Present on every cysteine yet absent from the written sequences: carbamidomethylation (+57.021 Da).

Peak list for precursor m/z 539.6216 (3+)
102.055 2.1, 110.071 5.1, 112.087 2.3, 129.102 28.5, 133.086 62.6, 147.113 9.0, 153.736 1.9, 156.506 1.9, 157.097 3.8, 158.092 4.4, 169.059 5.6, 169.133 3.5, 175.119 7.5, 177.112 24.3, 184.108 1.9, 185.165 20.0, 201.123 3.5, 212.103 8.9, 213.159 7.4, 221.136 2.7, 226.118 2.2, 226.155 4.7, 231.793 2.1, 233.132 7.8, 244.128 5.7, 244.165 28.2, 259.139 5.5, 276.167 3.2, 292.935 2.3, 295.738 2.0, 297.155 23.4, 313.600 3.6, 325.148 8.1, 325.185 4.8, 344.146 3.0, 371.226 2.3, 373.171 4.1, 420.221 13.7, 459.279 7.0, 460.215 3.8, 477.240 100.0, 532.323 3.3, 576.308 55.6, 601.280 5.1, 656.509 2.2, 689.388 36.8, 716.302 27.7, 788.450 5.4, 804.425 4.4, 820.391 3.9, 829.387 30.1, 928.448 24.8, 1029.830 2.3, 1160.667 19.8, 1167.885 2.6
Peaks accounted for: 175.119: y(1) +R; 276.167: y(2) +T; 420.221: y(4) +GS; 477.240: y(5) +G; 576.308: y(6) +V; 689.388: y(7) +L; 788.450: y(8) +V; 244.128: b(2) +KD; 373.171: b(3) +E; 601.280: b(5) +ID; 716.302: b(6) +D; 829.387: b(7) +I; 928.448: b(8) +V; 158.092: y(1)-NH3; 259.139: y(2)-NH3; 460.215: y(5)-NH3; 226.118: b(2)-H2O; 129.102: int. VG-CO; 157.097: int. VG; 185.165: int. IV-CO; 213.159: int. IV; 344.146: int. IDD; 102.055: imm. E; 112.087: imm. R-NH3
Candidates:
1) KDEIDDIVLVGGSTR (0.99)
Modified residues: none
Error: +0.8 ppm
Cleavages seen: 11 of 14
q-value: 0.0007
Neutral mass: 1615.843 Da
Residues the ladder does not order: K1-D2, I4-D5, G12-S13

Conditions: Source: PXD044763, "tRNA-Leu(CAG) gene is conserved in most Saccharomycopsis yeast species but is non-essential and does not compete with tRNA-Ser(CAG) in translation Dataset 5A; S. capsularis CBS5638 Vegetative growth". Sample from Saccharomycopsis capsularis. The sample: strain: CBS5638; material: cells; time: 3 days (vegetative growth); medium: YPD agar. Cleaved with trypsin. The peptides were measured on Q Exactive. These are deconvoluted peaks, so an ion of higher charge, the precursor included, can appear at its 1+ m/z.